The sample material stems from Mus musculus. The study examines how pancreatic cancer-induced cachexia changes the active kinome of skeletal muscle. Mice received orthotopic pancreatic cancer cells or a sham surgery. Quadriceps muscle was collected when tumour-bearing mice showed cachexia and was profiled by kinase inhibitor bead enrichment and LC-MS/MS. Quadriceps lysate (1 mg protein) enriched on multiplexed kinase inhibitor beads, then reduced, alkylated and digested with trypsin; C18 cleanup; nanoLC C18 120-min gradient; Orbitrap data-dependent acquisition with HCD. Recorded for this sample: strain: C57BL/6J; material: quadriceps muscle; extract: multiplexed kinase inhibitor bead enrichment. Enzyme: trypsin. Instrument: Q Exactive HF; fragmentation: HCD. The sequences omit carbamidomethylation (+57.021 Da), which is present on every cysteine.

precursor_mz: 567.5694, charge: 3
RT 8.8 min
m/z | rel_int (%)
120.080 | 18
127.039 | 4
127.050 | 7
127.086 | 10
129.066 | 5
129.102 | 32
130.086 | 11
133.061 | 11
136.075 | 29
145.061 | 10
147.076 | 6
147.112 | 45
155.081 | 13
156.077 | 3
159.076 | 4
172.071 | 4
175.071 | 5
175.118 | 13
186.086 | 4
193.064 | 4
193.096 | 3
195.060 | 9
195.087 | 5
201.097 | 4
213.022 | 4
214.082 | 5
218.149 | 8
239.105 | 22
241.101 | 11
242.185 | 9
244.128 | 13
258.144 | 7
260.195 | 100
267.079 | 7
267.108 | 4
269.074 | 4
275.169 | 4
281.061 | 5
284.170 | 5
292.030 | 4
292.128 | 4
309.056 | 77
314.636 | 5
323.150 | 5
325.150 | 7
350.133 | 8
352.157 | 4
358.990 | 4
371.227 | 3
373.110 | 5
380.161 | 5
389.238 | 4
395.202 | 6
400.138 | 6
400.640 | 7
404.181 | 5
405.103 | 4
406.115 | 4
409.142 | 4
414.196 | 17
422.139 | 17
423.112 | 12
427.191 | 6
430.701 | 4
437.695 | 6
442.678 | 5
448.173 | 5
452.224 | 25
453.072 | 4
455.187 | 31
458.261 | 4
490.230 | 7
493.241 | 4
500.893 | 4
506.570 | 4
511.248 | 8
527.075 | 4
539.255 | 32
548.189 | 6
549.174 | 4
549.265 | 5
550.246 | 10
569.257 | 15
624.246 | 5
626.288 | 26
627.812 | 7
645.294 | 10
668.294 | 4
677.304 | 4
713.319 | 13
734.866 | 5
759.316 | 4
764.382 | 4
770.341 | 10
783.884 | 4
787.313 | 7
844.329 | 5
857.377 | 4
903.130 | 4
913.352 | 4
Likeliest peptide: GGGGGGHGSYGSGSSSGGYR [near certain]
Mods: none
Backbone bonds with an ion: 11 of 19
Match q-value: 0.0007
Taxon: Homo sapiens
Peptide ends: one end was not made by the enzyme
Order taken from the database: G4-S9, G18-Y19
Explained peaks: 136.075 -> Y immonium, 172.071 -> b3, 175.118 -> y1, 395.202 -> y3, 452.224 -> y4, 539.255 -> y5, 624.246 -> b9, 626.288 -> y6, 713.319 -> y7, 759.316 -> a10, 770.341 -> y8, 787.313 -> b10, 844.329 -> b11, 857.377 -> y9, 913.352 -> b12-H2O